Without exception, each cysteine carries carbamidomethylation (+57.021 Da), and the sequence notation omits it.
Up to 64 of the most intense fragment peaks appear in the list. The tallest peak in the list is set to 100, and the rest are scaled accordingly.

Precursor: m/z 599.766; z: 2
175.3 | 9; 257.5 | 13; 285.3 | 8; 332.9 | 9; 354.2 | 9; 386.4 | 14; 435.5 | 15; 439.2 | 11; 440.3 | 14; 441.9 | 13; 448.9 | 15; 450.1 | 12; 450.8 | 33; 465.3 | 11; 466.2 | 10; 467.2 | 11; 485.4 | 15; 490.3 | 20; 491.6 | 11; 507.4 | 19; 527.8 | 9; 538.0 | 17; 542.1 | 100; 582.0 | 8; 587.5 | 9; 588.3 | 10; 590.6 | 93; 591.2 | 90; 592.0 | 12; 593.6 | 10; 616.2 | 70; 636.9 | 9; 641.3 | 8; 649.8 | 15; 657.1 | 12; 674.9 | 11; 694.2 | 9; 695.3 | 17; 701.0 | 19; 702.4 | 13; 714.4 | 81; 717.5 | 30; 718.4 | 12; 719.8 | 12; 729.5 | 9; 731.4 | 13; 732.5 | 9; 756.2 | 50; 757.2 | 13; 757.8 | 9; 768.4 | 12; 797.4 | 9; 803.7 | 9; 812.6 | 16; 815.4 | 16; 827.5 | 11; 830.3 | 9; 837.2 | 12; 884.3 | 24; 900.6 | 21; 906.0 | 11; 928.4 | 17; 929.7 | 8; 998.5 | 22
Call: SLNGLGS(+79.97)WER (very high)
Chemical formula: C48H76N15O19P | Calculated mass: 1197.5180 Da | Bond coverage: 6 of 9
Matched peaks:
175.3	y1
354.2	b4-H2O
450.8	y8-H3PO4^2+
467.2	b5-H2O
485.4	b5
490.3	y3
590.6	p-H2O^2+
616.2	y5-H3PO4
714.4	y5
729.5	y6-H3PO4
797.4	b8-H3PO4
827.5	y6
884.3	y7
900.6	y8-H3PO4
998.5	y8

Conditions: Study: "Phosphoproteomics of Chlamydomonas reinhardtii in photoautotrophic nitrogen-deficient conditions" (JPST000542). Phosphopeptide-enriched digests of Chlamydomonas cells analysed by LC-MS/MS on an LTQ Orbitrap. Recorded for this sample: organism: Chlamydomonas reinhardtii; material: cells; genotype: wild type; medium: photoautotrophic, nitrogen-deficient, air with 5% CO2. Digested with trypsin. MS/MS acquired on LTQ Orbitrap. The fragment scans are low resolution (about ±0.5 m/z).